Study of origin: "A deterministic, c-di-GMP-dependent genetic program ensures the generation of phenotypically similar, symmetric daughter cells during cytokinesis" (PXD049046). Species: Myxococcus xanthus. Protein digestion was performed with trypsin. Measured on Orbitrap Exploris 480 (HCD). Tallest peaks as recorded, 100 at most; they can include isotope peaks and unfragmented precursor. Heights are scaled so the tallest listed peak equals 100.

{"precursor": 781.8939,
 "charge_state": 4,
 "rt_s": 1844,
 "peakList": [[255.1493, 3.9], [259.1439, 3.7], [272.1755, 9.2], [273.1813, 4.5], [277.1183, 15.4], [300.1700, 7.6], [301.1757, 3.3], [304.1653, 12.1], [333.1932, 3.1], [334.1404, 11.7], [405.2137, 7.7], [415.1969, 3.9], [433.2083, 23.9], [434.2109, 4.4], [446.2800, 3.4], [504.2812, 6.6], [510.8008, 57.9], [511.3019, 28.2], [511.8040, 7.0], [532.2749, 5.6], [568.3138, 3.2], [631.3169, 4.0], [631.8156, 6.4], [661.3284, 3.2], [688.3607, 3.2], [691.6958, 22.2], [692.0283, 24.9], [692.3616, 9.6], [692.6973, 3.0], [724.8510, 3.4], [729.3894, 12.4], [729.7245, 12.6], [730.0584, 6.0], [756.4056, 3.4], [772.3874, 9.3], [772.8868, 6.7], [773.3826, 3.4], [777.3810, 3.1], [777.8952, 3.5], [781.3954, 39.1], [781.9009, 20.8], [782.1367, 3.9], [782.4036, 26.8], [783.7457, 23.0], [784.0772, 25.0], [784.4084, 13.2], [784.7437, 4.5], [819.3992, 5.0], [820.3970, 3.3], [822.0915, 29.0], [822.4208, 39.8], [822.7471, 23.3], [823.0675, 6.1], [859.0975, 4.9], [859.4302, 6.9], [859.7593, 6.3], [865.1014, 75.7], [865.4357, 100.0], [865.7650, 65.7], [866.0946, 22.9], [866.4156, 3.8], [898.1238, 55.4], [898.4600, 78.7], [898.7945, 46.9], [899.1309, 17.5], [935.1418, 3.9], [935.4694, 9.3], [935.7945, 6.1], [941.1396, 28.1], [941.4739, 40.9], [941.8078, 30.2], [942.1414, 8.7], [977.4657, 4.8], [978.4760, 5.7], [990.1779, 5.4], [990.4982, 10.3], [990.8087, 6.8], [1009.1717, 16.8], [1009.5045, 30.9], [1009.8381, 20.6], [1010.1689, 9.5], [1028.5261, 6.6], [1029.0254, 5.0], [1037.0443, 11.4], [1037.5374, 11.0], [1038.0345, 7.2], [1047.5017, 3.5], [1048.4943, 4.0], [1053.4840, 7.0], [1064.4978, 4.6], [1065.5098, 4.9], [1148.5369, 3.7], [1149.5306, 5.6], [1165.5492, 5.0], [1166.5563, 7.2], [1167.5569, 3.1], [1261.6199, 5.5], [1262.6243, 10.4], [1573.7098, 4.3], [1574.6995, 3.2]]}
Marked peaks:
446.28	y8²⁺
510.80	y9²⁺ +E
568.31	y10²⁺ +D
1037.04	y18²⁺
691.70	y18³⁺
729.39	y19³⁺ +L
783.75	y20³⁺ +Y
822.09	y21³⁺ +D
865.10	y22³⁺ +E
898.12	y23³⁺ +V
941.14	y24³⁺ +E
1009.17	y26³⁺ +GF
304.17	b3 +VGF
433.21	b4 +E
532.27	b5 +V
1028.53	y18-NH3²⁺
415.20	b4-H2O
405.21	a4
504.28	a5
781.90	prec⁴⁺
277.12	int FE
334.14	int GFE
434.21	b4 isotope
511.30	y9²⁺ isotope
511.80	y9²⁺ 2nd isotope
692.03	y18³⁺ isotope
692.36	y18³⁺ 2nd isotope
692.70	y18³⁺ 3rd isotope
729.72	y19³⁺ isotope
730.06	y19³⁺ 2nd isotope
784.08	y20³⁺ isotope
784.41	y20³⁺ 2nd isotope
784.74	y20³⁺ 3rd isotope
822.42	y21³⁺ isotope
865.44	y22³⁺ isotope
865.77	y22³⁺ 2nd isotope
866.09	y22³⁺ 3rd isotope
898.46	y23³⁺ isotope
898.79	y23³⁺ 2nd isotope
899.13	y23³⁺ 3rd isotope
941.47	y24³⁺ isotope
941.81	y24³⁺ 2nd isotope
942.14	y24³⁺ 3rd isotope
1009.50	y26³⁺ isotope
1009.84	y26³⁺ 2nd isotope
1010.17	y26³⁺ 3rd isotope
1029.03	y18-NH3²⁺ isotope
1037.54	y18²⁺ isotope
1038.03	y18²⁺ 2nd isotope
Likeliest peptide: VGFEVEDYLPEVETRPEDERPRPPVVA [very strong]
Formula: C139H214N36O46 | Calculated monoisotopic mass: 3123.5513 Da | Share of listed intensity explained: 77% | Bond coverage: 11 of 26 | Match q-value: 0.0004 | Species: Myxococcus xanthus | Measured neutral mass: 3123.546 Da | Cleavage: one end was not made by the enzyme | Residues whose order the peaks leave open: G2-F3, P10-E17, R20-A27